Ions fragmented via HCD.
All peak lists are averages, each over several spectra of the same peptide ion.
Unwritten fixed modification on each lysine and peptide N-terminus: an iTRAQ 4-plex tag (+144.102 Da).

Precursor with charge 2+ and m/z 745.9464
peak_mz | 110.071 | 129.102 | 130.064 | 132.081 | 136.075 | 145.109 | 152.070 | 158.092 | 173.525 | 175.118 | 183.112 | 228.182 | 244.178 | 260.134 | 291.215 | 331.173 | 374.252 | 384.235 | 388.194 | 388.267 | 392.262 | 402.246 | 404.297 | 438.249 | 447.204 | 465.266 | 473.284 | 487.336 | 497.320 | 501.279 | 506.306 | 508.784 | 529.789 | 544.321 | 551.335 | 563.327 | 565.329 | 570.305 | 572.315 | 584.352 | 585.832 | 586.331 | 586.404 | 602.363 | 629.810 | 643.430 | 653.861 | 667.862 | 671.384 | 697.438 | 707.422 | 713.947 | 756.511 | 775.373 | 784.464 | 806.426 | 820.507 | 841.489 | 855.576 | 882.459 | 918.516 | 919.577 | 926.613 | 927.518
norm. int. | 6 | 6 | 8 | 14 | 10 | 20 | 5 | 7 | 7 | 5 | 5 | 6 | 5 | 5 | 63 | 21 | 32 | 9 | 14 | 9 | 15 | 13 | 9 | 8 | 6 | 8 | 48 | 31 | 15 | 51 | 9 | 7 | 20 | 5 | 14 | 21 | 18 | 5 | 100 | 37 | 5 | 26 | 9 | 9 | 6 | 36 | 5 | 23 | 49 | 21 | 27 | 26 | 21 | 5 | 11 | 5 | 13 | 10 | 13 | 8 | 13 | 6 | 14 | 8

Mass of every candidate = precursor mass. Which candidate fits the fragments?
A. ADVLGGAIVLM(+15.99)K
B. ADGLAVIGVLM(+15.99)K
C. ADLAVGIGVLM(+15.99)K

B, namely ADGLAVIGVLM(+15.99)K. Ion matches (b and y): 5 for A, 13 for B and 9 for C.

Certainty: 99%
Identified fragments: {"intact tag": 145.109, "y1": 291.215, "b2": 331.173, "y2-CH4SO": 374.252, "b3": 388.194, "y6-NH3²⁺": 402.246, "y2": 438.249, "a4": 473.284, "y3-CH4SO": 487.336, "b4": 501.279, "a5": 544.321, "y3": 551.335, "b5": 572.315, "y4-CH4SO": 586.404, "y5-CH4SO": 643.430, "b6": 671.384, "y5": 707.422, "p-CH4SO²⁺": 713.947, "y6-CH4SO": 756.511, "b7": 784.464, "y6": 820.507, "b8": 841.489, "y7-CH4SO": 855.576, "y7": 919.577, "y8-CH4SO": 926.613}